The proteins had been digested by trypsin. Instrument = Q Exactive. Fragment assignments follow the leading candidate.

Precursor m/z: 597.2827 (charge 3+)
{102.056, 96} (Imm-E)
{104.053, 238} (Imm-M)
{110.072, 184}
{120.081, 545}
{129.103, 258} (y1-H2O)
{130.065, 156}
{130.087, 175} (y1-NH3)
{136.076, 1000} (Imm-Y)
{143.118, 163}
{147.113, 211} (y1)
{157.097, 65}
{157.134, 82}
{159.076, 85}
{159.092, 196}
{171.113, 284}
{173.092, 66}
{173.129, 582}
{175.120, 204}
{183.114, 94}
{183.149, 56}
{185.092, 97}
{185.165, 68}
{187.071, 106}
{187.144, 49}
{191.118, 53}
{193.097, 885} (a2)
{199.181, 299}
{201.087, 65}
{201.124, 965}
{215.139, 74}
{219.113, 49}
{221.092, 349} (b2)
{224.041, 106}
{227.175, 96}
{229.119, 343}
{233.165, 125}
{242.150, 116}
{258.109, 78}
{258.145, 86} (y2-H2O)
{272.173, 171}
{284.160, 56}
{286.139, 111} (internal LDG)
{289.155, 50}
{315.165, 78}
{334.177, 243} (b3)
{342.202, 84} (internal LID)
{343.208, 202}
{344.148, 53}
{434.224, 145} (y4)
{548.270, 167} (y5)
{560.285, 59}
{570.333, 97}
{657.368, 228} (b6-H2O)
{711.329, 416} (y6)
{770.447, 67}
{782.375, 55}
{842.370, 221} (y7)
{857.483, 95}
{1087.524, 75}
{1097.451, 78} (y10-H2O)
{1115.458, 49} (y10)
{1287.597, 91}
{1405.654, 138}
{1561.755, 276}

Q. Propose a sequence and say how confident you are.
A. GYLIDLDGTMYNGTEK
ID confidence: 99%

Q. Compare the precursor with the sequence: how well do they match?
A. Using the theoretical m/z of 597.2819, one obtains an error of +1.3 ppm.

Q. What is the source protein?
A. 5'-nucleotidase YutF (yutF, O32125), residues 6 to 21.

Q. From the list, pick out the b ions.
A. b2 and b3.

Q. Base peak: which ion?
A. m/z 136.076: Imm-Y, the immonium ion of tyrosine.